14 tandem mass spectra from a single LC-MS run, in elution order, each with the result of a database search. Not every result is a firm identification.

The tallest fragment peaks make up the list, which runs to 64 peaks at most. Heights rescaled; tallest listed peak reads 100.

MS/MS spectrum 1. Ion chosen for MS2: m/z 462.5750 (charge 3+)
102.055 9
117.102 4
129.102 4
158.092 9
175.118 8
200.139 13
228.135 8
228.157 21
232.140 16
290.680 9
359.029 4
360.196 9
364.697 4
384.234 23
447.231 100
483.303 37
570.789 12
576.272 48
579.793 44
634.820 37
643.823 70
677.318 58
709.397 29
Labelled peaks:
- y_1 +R, 175.118
- y_2 +G, 232.140
- y_3 +Q, 360.196
- y_4 +S, 447.231
- y_5 +E, 576.272
- y_6 +T, 677.318
- y_10^2+, 579.793
- y_11^2+ +Q, 643.823
- b_2 +VQ, 228.135
- b_3 +R, 384.234
- b_4 +V, 483.303
- b_5^2+ +P, 290.680
- b_6 +E, 709.397
- y_1-NH3, 158.092
- y_10-H2O^2+, 570.789
- y_11-H2O^2+, 634.820
- a_2, 200.139
- immonium E, 102.055
Peptide candidates:
- VQRVPETESQGR 0.99
Modifications: none
Error: -2.0 ppm
Explained intensity: 94%

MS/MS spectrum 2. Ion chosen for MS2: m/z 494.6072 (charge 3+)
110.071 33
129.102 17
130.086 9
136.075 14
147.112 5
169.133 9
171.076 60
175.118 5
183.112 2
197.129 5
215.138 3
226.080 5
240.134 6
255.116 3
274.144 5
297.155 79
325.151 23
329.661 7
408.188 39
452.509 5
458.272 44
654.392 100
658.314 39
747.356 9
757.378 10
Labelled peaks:
- y_1 +R, 175.118
- y_4 +PVS, 458.272
- y_6 +PV, 654.392
- b_7, 658.314
- b_7^2+, 329.661
- b_8 +V, 757.378
Peptide candidates:
- SAKGEGQVAPVPVSR 0.90
Modifications: none
Error: -0.0 ppm
Explained intensity: 38%

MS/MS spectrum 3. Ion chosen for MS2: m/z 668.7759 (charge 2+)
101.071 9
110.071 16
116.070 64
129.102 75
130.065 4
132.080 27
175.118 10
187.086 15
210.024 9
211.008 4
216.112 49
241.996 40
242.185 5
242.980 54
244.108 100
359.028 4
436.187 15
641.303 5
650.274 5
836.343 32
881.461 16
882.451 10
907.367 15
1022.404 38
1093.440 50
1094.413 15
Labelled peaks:
- y_3 +C[Carbamidomethyl]EK, 436.187
- y_5 +DV, 650.274
- y_7 +GE, 836.343
- y_8 +A, 907.367
- y_9 +D, 1022.404
- y_10 +A, 1093.440
- b_2 +GW, 244.108
- y_1-H2O, 129.102
- a_2, 216.112
Peptide candidates:
- GWADAGEDVC[Carbamidomethyl]EK 0.99
Modifications: carbamidomethylation on C10
Error: -2.2 ppm
Explained intensity: 55%

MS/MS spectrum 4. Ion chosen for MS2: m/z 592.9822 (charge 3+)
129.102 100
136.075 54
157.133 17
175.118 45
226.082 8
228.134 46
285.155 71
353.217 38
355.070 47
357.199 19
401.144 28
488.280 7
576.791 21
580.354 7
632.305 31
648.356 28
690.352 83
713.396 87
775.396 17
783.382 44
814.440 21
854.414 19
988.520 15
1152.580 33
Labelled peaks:
- y_1 +R, 175.118
- y_6, 783.382
- y_7 +A, 854.414
- y_10 +GQL, 1152.580
- y_10^2+, 576.791
- y_12^2+ +VQ, 690.352
- y_14^2+ +GI, 775.396
- b_2 +IN, 228.134
- b_3 +G, 285.155
- y_11-NH3^2+, 632.305
Peptide candidates:
- INGIVQGQLAHDQVER 0.90
Modifications: none
Error: -1.7 ppm
Explained intensity: 46%

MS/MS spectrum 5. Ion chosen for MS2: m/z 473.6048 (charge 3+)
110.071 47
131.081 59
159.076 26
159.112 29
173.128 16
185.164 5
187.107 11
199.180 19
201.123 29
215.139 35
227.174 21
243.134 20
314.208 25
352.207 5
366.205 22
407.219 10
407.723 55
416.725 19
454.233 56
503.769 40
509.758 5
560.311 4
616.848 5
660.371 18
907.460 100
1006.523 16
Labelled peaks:
- y_7, 907.460
- y_7^2+, 454.233
- y_8 +V, 1006.523
- y_8^2+, 503.769
- y_9^2+ +I, 560.311
- y_10^2+ +L, 616.848
- y_11^2+ +S, 660.371
- b_2 +VS, 187.107
- a_2, 159.112
- internal SL-CO, 173.128
- internal LI-CO, 199.180
- internal SL, 201.123
- internal LI, 227.174
- internal SLI, 314.208
Peptide candidates:
- VSLIVPTRDQYK 0.90
Modifications: none
Error: -0.2 ppm
Explained intensity: 56%

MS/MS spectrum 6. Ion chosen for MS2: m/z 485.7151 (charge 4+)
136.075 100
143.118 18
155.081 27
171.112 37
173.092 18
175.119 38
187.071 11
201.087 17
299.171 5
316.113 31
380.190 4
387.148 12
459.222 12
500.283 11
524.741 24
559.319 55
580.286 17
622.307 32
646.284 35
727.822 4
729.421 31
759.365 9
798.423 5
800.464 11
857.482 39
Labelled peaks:
- y_1 +R, 175.119
- y_4 +HYF, 622.307
- y_5 +H, 759.365
- y_5^2+, 380.190
- y_7^2+ +SA, 459.222
- y_8^2+ +M, 524.741
- y_11^2+ +GGE, 646.284
- y_12^2+ +Y, 727.822
- b_2 +AE, 201.087
- b_3 +D, 316.113
- b_4 +A, 387.148
- a_2, 173.092
- internal DA, 187.071
- immonium Y, 136.075
Peptide candidates:
- AEDAVYGGEMSAHHYFR 0.99
Modifications: none
Error: -0.3 ppm
Explained intensity: 58%
Probable co-eluting peptide: LGAGIEAIAR (2+, m/z 485.79): b_2 171.112, b_4 299.171, y_5 559.319, y_7 729.421, y_8 800.464, y_9 857.482

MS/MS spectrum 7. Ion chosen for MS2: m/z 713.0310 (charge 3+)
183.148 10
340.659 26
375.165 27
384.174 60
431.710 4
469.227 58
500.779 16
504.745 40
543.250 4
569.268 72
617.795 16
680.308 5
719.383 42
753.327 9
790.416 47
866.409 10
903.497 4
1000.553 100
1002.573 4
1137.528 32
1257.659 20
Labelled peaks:
- y_6, 719.383
- y_7 +A, 790.416
- y_8 +L, 903.497
- y_9 +P, 1000.553
- y_9^2+, 500.779
- y_12 +GAE, 1257.659
- b_5, 543.250
- b_6 +H, 680.308
- b_6^2+, 340.659
- b_7^2+ +S, 384.174
- b_9^2+ +IG, 469.227
- b_10^2+ +A, 504.745
- b_11 +E, 1137.528
- b_11^2+, 569.268
- b_12^2+ +P, 617.795
- b_7-H2O^2+, 375.165
- b_8-H2O^2+, 431.710
Peptide candidates:
- RADEAHSIGAEPLAGYLNPR 0.99
Modifications: none
Error: -0.0 ppm
Explained intensity: 95%

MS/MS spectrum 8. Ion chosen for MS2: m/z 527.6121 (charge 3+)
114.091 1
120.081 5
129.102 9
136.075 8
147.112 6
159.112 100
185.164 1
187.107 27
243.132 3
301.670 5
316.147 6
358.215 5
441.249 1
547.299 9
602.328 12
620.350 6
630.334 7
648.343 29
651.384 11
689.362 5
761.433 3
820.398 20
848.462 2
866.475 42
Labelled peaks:
- y_1 +K, 147.112
- y_5, 602.328
- y_5^2+, 301.670
- y_6 +S, 689.362
- y_7 +M, 820.398
- b_4, 547.299
- b_5 +T, 648.343
- b_6 +I, 761.433
- y_1-H2O, 129.102
- b_5-H2O, 630.334
- a_5, 620.350
- immonium Y, 136.075
Peptide candidates:
- RYLNTIMSPWATK 0.99
Modifications: none
Error: -2.3 ppm
Explained intensity: 37%

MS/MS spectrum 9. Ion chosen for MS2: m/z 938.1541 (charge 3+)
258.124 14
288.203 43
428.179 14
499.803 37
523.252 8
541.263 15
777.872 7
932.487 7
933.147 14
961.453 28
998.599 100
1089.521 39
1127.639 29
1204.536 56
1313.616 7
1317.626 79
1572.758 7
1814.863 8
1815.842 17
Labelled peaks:
- y_2 +LR, 288.203
- y_9, 998.599
- y_9^2+, 499.803
- y_10 +E, 1127.639
- b_2 +AW, 258.124
- b_12, 1313.616
- b_17, 1814.863
- b_15-H2O^2+, 777.872
- parent-NH3^3+, 932.487
Peptide candidates:
- AWVEGERADEGLTTGIEPVKTVGELR 0.60

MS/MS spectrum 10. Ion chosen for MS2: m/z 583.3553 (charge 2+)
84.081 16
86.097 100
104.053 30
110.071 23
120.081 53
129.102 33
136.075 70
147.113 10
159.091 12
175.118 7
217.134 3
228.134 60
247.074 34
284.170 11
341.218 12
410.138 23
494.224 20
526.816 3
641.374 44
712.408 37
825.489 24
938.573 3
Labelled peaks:
- y_1 +R, 175.118
- y_6, 712.408
- y_7 +I, 825.489
- y_8 +I, 938.573
- y_9^2+ +N, 526.816
- b_2 +LN, 228.134
- b_3 +I, 341.218
- immonium L/I, 86.097
- immonium H, 110.071
Peptide candidates:
- LNIISHLLSR 0.99
Modifications: none
Error: -1.6 ppm
Explained intensity: 43%

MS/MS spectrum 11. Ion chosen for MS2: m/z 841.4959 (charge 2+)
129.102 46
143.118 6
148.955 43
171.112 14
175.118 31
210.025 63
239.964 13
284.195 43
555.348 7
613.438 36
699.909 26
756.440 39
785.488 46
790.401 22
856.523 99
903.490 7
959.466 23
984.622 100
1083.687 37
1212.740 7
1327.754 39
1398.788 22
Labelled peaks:
- y_1 +R, 175.118
- y_5, 613.438
- y_7 +GD, 785.488
- y_8 +A, 856.523
- y_9 +K, 984.622
- y_10 +V, 1083.687
- y_11 +E, 1212.740
- y_12 +D, 1327.754
- y_13 +A, 1398.788
- y_13^2+, 699.909
- y_14^2+ +L, 756.440
- b_2 +GI, 171.112
- b_3 +L, 284.195
- a_2, 143.118
Peptide candidates:
- GILADEVKAGDIVIIR 0.99
Modifications: none
Error: -0.1 ppm
Explained intensity: 71%

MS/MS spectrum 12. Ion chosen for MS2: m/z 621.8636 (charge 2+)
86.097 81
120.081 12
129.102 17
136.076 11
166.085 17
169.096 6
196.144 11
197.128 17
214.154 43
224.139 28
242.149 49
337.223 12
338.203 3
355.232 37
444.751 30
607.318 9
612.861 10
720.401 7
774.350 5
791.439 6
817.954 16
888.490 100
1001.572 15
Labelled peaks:
- y_5, 607.318
- y_6 +L, 720.401
- y_7 +A, 791.439
- y_8 +P, 888.490
- y_8^2+, 444.751
- y_9 +L, 1001.572
- b_2 +QL, 242.149
- b_3 +L, 355.232
- y_1-H2O, 129.102
- b_2-H2O, 224.139
- b_3-H2O, 337.223
- b_3-NH3, 338.203
- a_2, 214.154
- parent-H2O^2+, 612.861
- internal PA, 169.096
- immonium L/I, 86.097
- immonium F, 120.081
Peptide candidates:
- QLLPALAQFNK 0.99
Modifications: none
Error: -0.5 ppm
Explained intensity: 86%

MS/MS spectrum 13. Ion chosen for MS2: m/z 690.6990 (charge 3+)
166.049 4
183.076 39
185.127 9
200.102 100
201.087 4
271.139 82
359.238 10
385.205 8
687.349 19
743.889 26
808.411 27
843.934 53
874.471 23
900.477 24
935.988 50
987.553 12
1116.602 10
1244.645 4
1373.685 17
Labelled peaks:
- y_3 +ALR, 359.238
- y_8, 874.471
- y_9 +L, 987.553
- y_10 +E, 1116.602
- y_11 +Q, 1244.645
- y_12 +E, 1373.685
- y_12^2+, 687.349
- y_13^2+ +I, 743.889
- y_14^2+ +E, 808.411
- y_15^2+ +A, 843.934
- y_16^2+ +L, 900.477
- y_17^2+ +A, 935.988
- b_2 +AQ, 200.102
- b_3 +A, 271.139
- b_2-NH3, 183.076
- internal AL, 185.127
- internal AE, 201.087
- internal ALAE, 385.205
Peptide candidates:
- AQALAEIEQELNSAKDALR 0.99
Modifications: none
Error: -0.1 ppm
Explained intensity: 99%

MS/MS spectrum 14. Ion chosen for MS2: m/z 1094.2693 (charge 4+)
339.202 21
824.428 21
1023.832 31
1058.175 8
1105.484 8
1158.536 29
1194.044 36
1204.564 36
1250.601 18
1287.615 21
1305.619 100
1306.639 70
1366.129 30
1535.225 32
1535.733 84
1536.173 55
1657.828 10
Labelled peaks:
- y_7, 824.428
- y_14, 1657.828
- y_20^2+, 1158.536
- y_21^2+ +A, 1194.044
- y_22^2+ +L, 1250.601
- y_24^2+ +C[Carbamidomethyl]A, 1366.129
- y_27^2+ +PLQ, 1535.225
- y_27^3+, 1023.832
- b_9, 1105.484
- b_10 +V, 1204.564
- b_11 +T, 1305.619
- internal PLQ, 339.202
- y_27^2+ 13C, 1535.733
Peptide candidates:
- VHQYVNFC[Carbamidomethyl]GVTPLQC[Carbamidomethyl]ALADFMAGHPEHIDELPAFYQAK 0.60

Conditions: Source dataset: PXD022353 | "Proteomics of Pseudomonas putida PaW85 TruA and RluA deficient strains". The biological source of the sample is Pseudomonas putida KT2440. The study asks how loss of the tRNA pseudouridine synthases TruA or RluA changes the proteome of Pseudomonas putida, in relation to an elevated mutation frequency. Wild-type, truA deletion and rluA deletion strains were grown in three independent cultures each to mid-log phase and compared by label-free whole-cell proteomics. Cells grown in M9 glucose + casamino acids to mid-log (OD580 ~1.0); whole-cell proteome trypsin digested; label-free LC-MS/MS on Agilent 1200 nanoLC with LTQ Orbitrap XL; MaxQuant/Perseus quantification. Recorded for this sample: strain: PaW85 (KT2440 isogenic); material: whole cells; genotype: truA deletion; medium: M9 glucose + casamino acids; time: mid-log phase. Proteins were cut into peptides with trypsin. The peptides were measured on LTQ Orbitrap XL.